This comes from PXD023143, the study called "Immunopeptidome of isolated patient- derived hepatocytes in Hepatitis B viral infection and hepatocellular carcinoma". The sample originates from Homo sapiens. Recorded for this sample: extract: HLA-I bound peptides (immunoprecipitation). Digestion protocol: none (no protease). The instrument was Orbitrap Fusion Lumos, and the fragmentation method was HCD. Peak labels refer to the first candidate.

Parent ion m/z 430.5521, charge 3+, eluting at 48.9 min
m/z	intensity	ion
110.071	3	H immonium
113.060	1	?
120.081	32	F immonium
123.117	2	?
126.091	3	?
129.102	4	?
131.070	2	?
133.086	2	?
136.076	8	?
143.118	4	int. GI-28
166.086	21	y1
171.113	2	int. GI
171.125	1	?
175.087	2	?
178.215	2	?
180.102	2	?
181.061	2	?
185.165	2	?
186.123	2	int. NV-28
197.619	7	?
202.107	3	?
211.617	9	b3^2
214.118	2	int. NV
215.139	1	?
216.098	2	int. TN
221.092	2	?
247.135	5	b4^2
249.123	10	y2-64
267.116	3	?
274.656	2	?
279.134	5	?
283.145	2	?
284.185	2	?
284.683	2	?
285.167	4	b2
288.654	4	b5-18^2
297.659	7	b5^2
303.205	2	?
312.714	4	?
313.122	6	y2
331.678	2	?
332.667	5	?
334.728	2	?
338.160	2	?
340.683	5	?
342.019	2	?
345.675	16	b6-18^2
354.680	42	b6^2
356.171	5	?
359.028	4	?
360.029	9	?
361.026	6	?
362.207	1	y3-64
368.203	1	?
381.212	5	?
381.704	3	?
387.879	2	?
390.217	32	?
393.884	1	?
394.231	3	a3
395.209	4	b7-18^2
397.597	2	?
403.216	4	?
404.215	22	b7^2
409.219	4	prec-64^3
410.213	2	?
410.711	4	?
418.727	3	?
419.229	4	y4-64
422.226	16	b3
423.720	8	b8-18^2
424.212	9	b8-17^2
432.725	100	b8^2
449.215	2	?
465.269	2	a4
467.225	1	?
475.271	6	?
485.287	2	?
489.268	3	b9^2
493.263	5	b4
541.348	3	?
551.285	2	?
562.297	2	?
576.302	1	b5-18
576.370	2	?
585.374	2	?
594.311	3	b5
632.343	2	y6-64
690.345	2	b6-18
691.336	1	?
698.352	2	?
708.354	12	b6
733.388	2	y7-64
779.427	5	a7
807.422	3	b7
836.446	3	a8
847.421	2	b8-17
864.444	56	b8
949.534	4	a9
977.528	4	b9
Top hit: RQHATNVGIM[+15.9949]F
Confidence: 99%
Mass error: -0.1 ppm
From protein: Fumarylacetoacetase (FAH, P16930)
Location: 131-141
Order not shown by the fragments: R1-Q2